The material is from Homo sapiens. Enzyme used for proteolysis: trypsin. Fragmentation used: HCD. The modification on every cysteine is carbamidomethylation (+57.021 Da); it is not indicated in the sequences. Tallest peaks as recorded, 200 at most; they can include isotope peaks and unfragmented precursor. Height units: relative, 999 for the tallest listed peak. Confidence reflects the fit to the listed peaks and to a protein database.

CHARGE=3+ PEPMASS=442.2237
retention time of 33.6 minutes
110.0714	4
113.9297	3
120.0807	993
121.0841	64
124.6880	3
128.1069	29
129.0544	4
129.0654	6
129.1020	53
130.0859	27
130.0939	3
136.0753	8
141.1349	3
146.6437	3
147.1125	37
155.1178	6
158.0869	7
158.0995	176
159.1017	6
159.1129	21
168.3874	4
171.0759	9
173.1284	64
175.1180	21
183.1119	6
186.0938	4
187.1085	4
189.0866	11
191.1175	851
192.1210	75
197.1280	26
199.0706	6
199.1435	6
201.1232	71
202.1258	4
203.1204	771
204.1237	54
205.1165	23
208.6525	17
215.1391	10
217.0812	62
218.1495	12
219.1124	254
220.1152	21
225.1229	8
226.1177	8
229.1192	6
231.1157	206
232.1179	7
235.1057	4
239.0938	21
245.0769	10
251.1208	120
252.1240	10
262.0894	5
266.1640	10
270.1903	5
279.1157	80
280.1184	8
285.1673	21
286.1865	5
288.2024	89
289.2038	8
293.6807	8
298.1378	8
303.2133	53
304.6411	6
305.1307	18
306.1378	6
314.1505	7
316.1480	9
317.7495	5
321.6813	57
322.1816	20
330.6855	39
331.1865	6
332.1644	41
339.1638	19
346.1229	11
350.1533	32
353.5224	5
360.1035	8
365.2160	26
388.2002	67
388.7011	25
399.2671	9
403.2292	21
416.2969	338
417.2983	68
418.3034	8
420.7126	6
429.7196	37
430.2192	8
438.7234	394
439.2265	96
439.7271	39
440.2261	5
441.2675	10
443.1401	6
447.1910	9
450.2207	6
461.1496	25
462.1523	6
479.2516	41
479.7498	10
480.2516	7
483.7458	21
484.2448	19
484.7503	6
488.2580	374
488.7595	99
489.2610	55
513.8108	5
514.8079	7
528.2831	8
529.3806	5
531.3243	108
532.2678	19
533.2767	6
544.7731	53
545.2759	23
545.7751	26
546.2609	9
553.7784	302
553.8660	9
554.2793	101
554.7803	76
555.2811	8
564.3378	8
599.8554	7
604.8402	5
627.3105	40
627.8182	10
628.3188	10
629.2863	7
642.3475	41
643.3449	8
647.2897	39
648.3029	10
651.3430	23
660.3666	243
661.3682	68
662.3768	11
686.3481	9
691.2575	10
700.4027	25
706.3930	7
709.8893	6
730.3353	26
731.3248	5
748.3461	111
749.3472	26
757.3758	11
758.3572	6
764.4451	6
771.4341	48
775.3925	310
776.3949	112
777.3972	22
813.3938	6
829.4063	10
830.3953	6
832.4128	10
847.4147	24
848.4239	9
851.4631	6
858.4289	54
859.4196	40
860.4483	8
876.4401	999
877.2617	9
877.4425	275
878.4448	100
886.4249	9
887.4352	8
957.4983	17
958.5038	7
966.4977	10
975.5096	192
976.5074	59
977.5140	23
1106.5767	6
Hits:
1. AFMVTDEDIRK 99%
Mods: none | Molecular formula: C57H93N15O19S | Calculated monoisotopic mass: 1323.6493 Da | Share of listed intensity explained: 87% | Cleavages seen: 10 of 10
Peak labels: y7 at 876.4401; imm(F) at 120.0807; a2 at 191.1175; int(MV-CO) at 203.1204; y7++ at 438.7234; y8++ at 488.2580; y3 at 416.2969; y6 at 775.3925; y9++ at 553.7784; y7 isotope at 877.4425; b2 at 219.1124; y5 at 660.3666; int(MV) at 231.1157; y8 at 975.5096; int(FM-CO) at 251.1208; y6 isotope at 776.3949; y4 at 531.3243; y9++ isotope at 554.2793; y7 2nd isotope at 878.4448; y8++ isotope at 488.7595; y7++ isotope at 439.2265; int(FM) at 279.1157; y9++ 2nd isotope at 554.7803; a2 isotope at 192.1210; int(VT) at 201.1232; y3 isotope at 417.2983; y5 isotope at 661.3682; y6++ at 388.2002; imm(F) isotope at 121.0841; int(VT-CO) at 173.1284; int(TD) at 217.0812; y8 isotope at 976.5074; y5-H2O++ at 321.6813; y8++ 2nd isotope at 489.2610; int(MV-CO) isotope at 204.1237; y7-H2O at 858.4289; y9-H2O++ at 544.7731; y1-H2O at 129.1020; y2 at 303.2133; int(MVT) at 332.1644; y8-H2O++ at 479.2516; y10++ at 627.3105; y7-NH3 at 859.4196; y5++ at 330.6855; b6-H2O at 647.2897; y7++ 2nd isotope at 439.7271; y1 at 147.1125; y7-H2O++ at 429.7196; b3 at 350.1533; y1-NH3 at 130.0859; y9-H2O++ 2nd isotope at 545.7751; int(TDED) at 461.1496; y6++ isotope at 388.7011; y9-H2O++ isotope at 545.2759; y8 2nd isotope at 977.5140; y6 2nd isotope at 777.3972; b2 isotope at 220.1152; y5-H2O++ isotope at 322.1816; y3++ at 208.6525; y8-H2O at 957.4983; int(TD-CO) at 189.0866; y6-H2O at 757.3758; int(TDE) at 346.1229; y5 2nd isotope at 662.3768; y10++ isotope at 627.8182; y8-H2O++ isotope at 479.7498; int(FM-CO) isotope at 252.1240; y4++ at 266.1640; int(DE) at 245.0769; y10++ 2nd isotope at 628.3188; int(MVTD) at 447.1910; int(VTD) at 316.1480; y3-NH3 at 399.2671; int(VTD-H2O) at 298.1378; int(DED) at 360.1035; y7-H2O++ isotope at 430.2192; int(FM) isotope at 280.1184; y3 2nd isotope at 418.3034; y9++ 3rd isotope at 555.2811; y8-H2O++ 2nd isotope at 480.2516; y8-H2O isotope at 958.5038; int(MVT-H2O) at 314.1505; int(MV) isotope at 232.1179; y5++ isotope at 331.1865; int(VT-H2O) at 183.1119; int(TDED) isotope at 462.1523; int(TD-H2O) at 199.0706; int(DI) at 229.1192; y7++ 3rd isotope at 440.2261; y2-NH3 at 286.1865; int(IR) at 270.1903; int(VT) isotope at 202.1258